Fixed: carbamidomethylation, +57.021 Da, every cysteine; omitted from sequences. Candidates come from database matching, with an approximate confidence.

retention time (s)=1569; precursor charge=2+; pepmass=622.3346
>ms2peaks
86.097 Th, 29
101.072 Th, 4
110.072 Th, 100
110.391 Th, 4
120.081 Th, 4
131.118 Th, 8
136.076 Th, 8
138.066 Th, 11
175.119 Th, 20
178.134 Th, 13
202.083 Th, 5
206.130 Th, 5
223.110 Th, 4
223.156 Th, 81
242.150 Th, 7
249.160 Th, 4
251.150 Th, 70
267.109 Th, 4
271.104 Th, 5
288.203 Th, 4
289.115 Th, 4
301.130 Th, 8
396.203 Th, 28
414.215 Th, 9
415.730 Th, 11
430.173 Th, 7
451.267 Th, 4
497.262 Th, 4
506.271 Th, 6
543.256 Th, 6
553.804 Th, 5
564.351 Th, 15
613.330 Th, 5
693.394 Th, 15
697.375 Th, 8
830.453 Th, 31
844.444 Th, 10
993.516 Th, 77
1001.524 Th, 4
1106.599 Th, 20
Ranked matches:
1) HLYHELYLR, 99%
Formula: C59H86N16O14; Share of listed intensity explained: 84%; Bonds covered: 8 of 8; Neutral mass: 1242.655 Da; Residues whose order the peaks leave open: none
Fragment ions: 110.072 imm. H, 223.156 a2, 993.516 y7, 251.150 b2, 830.453 y6, 86.097 imm. L/I, 396.203 b3-18, 175.119 y1, 1106.599 y8, 693.394 y5, 564.351 y4, 415.730 y6^2, 414.215 b3, 301.130 internal-YH, 136.076 imm. Y, 430.173 internal-YHE, 543.256 internal-LYHE, 553.804 y8^2, 613.330 precursor-18^2, 451.267 y3, 267.109 internal-HE, 288.203 y2, 497.262 y7^2

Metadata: The proteins were cleaved with trypsin. Ion dissociation was performed by HCD.